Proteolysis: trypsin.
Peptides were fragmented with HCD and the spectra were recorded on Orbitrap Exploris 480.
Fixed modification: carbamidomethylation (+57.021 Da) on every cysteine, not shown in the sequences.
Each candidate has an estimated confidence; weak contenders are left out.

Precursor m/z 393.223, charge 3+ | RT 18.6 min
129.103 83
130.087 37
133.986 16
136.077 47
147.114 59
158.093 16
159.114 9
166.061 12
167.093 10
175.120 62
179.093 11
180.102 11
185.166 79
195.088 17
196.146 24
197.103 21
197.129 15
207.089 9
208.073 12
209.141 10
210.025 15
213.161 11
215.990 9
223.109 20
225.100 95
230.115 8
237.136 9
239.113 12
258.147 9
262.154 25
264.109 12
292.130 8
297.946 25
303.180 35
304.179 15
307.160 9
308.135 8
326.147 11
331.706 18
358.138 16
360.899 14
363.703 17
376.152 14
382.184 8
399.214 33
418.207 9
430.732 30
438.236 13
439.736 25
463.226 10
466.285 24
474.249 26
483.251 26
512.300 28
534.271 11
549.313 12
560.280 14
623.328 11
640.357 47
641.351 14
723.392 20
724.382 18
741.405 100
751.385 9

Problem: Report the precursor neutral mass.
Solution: Evaluating 3 × (m/z − 1.00728) gives 1176.647 Da.

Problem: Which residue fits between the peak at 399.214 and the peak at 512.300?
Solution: It works out to 113.086, which fits leucine or isoleucine (L/I) (residue mass 113.084).

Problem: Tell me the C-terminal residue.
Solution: R (arginine).

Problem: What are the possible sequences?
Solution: {"IVSHTQIHSR": 0.99}

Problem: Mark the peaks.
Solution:
- y1-NH3, 158.093
- y1, 175.120
- a2, 185.166
- b2, 213.161
- y2, 262.154
- internal SHT-H2O, 308.135
- internal SHT, 326.147
- y3-NH3, 382.184
- y3, 399.214
- y7-H2O++, 430.732
- y7++, 439.736
- y8-H2O++, 474.249
- y8++, 483.251
- y4, 512.300
- y5-NH3, 623.328
- y5, 640.357
- y6-H2O, 723.392
- y6-NH3, 724.382
- y6, 741.405

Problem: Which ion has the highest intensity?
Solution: The ion at m/z 741.405 is y6, corresponding to the last 6 residues (TQIHSR), charge 1+.